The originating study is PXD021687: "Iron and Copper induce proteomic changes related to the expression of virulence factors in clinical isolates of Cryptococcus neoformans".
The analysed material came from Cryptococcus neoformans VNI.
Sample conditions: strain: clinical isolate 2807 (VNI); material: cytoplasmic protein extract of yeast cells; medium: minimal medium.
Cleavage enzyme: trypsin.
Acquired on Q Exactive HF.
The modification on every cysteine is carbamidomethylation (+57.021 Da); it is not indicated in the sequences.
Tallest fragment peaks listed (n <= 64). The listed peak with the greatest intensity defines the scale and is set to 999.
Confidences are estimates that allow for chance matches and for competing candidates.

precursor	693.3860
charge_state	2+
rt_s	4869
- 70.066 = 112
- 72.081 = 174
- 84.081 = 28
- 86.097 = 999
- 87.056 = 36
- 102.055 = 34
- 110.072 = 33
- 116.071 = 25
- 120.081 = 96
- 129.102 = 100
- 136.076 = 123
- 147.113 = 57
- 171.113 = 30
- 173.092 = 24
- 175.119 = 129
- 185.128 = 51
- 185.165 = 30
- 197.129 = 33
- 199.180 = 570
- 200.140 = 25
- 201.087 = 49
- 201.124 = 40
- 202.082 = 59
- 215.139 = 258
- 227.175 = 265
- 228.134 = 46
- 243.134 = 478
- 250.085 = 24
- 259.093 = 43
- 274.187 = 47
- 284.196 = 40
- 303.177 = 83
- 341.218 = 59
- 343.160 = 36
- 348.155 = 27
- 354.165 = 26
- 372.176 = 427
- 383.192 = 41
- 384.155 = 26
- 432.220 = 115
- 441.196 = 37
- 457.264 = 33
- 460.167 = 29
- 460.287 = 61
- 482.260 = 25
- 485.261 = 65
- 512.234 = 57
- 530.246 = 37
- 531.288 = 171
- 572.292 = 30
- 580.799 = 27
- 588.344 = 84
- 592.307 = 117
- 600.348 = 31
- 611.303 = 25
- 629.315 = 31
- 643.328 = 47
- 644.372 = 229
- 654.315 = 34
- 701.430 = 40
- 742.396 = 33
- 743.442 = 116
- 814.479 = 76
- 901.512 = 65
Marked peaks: {"175.119": "y1", "303.177": "y2", "432.220": "y3", "531.288": "y4", "644.372": "y5", "743.442": "y6", "814.479": "y7", "901.512": "y8", "243.134": "b2", "372.176": "b3", "485.261": "b4", "572.292": "b5", "643.328": "b6", "742.396": "b7", "354.165": "b3-H2O", "215.139": "a2", "457.264": "a4", "171.113": "int AV", "201.124": "int LS", "259.093": "int EE", "284.196": "int AVI", "72.081": "imm(V)", "86.097": "imm(L/I)", "102.055": "imm(E)"}
Likeliest peptide: IEELSAVIVEQR [99%]
Mods: none
Theoretical neutral mass: 1384.7562 Da
Error: +0.9 ppm
Matched intensity: 58%
From protein: 60S ribosomal protein L36 (CNAG_03510, J9VR33)
Residues: 96-107
Species: Cryptococcus neoformans
Observed mass: 1384.757 Da